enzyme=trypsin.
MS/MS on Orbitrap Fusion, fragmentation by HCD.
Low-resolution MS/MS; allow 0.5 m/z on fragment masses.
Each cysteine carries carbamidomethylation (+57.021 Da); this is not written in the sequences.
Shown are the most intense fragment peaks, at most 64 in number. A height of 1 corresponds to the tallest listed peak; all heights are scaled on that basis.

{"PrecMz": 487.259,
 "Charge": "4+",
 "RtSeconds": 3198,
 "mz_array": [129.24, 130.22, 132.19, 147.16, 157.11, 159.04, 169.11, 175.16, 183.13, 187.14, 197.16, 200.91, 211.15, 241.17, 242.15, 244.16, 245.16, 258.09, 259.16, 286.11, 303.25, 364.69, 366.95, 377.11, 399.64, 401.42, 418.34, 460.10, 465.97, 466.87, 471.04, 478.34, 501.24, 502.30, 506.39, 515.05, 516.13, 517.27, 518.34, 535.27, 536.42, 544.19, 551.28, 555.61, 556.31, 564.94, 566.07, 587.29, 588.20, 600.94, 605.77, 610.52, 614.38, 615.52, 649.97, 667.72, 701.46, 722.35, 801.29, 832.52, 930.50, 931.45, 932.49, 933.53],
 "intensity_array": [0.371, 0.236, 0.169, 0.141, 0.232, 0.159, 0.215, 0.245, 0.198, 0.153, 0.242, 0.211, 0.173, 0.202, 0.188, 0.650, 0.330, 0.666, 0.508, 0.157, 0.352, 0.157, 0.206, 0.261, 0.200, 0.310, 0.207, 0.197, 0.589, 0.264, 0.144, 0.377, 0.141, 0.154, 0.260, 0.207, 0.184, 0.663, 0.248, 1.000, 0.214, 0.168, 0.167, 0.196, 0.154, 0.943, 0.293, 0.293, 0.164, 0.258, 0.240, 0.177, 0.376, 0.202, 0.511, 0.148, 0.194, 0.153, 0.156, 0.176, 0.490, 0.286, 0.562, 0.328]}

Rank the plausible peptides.
  EVMHGGAHLPVVAIGTAMR | 99%

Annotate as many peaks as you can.
157.11 (y1-H2O+) | 175.16 (y1+) | 211.15 (b2-H2O+) | 377.11 (y3+ or b11+++) | 478.34 (y4+) | 506.39 (b10-H2O++) | 535.27 (y5+) | 536.42 (y5+ isotope) | 614.38 (b12++) | 649.97 (b13++) | 701.46 (y7-H2O+) | 932.49 (b9+) | 933.53 (b9+ isotope)